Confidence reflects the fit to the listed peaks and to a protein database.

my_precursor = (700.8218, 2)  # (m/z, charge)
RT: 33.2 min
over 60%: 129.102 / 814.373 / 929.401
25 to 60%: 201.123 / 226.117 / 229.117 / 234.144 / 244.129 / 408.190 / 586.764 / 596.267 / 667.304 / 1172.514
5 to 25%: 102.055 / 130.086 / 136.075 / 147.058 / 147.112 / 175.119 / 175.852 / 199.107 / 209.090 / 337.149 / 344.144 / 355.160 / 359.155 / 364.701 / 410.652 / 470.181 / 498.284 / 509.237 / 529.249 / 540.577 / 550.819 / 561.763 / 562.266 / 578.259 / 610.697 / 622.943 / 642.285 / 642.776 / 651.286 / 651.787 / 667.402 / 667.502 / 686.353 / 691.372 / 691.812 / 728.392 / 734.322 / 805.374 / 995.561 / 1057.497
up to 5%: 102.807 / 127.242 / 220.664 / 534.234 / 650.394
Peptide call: VEDKDFASTC(+71.04)SK, 0.75
Assignments: 147.112 y1 | 234.144 y2 | 408.190 y3 | 509.237 y4 | 596.267 y5 | 667.304 y6 | 814.373 y7 | 929.401 y8 | 1057.497 y9 | 529.249 y9 2+ | 1172.514 y10 | 586.764 y10 2+ | 651.286 y11 2+ | 229.117 b2 | 344.144 b3 | 805.374 b7 | 129.102 y1-H2O | 130.086 y1-NH3 | 578.259 y5-H2O | 642.285 y11-H2O 2+ | 642.776 y11-NH3 2+ | 359.155 b6-NH3 2+ | 201.123 a2 | 691.812 prec-H2O 2+ | 244.129 int DK | 102.055 imm E | 651.787 y11 2+ iso1

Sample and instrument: The analysed material came from Mus musculus. Experimental condition: strain: Pkd1 flox/flox; Pax8rtTA; TetOCre; material: primary kidney cell culture; extract: anti-Anks3 immunoprecipitate, 75 kDa gel band. The proteins were cleaved with trypsin. The instrument used was Q Exactive Plus.